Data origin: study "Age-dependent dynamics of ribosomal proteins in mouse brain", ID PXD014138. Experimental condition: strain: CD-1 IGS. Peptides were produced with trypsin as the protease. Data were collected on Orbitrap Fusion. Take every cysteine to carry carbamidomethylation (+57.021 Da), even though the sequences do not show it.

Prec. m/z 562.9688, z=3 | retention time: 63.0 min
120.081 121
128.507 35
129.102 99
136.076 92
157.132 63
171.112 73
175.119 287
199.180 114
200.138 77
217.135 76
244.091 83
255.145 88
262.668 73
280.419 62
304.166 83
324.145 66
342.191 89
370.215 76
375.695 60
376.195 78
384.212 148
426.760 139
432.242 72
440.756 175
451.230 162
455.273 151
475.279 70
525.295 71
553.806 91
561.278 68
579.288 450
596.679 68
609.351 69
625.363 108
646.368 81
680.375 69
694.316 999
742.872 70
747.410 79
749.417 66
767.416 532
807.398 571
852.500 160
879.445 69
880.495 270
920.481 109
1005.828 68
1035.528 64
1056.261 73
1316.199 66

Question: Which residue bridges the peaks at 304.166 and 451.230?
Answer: It works out to 147.064, which fits phenylalanine (F) (residue mass 147.068).

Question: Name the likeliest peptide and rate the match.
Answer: ANRLPTNLLDQFER
Conf.: secure
Lower-ranked matches: none

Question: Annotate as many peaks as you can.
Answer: {"imm(F)": 120.081, "y1": 175.119, "int(DQ)": 244.091, "y2": 304.166, "b3": 342.191, "b7-17(2+)": 375.695, "b7(2+)": 384.212, "b8-17(2+)": 432.242, "b8(2+)": 440.756, "y3": 451.230, "b4": 455.273, "y4-18": 561.278, "y4": 579.288, "y5": 694.316, "b7": 767.416, "y6": 807.398, "a8": 852.500, "b8": 880.495, "y7": 920.481}

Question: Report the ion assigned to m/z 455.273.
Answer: The ion b4 gives the peak at m/z 455.273; it corresponds to the first 4 residues (ANRL), charge 1+.